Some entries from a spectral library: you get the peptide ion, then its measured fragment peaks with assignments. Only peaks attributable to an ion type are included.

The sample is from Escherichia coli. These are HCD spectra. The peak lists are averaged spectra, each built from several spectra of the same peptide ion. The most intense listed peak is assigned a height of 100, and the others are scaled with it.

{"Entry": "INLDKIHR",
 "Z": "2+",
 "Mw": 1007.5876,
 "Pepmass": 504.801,
 "mz": [110.072,175.119,200.139,228.135,312.177,391.238,425.262,439.746,448.260,496.287,553.358,668.386,781.472,895.510],
 "rel": [43,100,30,78,23,27,26,25,88,21,36,60,56,30],
 "ion": ["imm(H)","y1","a2","b2","y2","y6^2+","y3","y7-NH3^2+","y7^2+","prec-NH3^2+","y4","y5","y6","y7"]}
Probability correct: 0.99

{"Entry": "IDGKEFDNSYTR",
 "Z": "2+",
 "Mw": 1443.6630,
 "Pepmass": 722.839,
 "mz": [175.118,186.123,201.122,229.117,276.165,297.155,301.150,315.165,396.223,414.232,430.190,525.266,526.264,543.275,580.271,608.781,640.302,666.295,713.827,714.328,755.329,902.396,1013.433,1031.438,1216.550,1217.545,1331.578],
 "rel": [24,52,13,13,7,8,9,10,6,4,7,8,12,16,12,38,46,27,9,10,32,78,10,100,13,17,10],
 "ion": ["y1","int(GK)","a2","b2","y2","int(GKE-H2O)","int(DGK)","int(GKE)","b4-H2O","b4","int(DGKE)","b5-H2O","y4","b5","y9^2+","y10^2+","y5","y11^2+","prec-H2O^2+","prec-NH3^2+","y6","y7","y8-H2O","y8","y10","y10 isotope","y11"]}
Probability correct: 0.99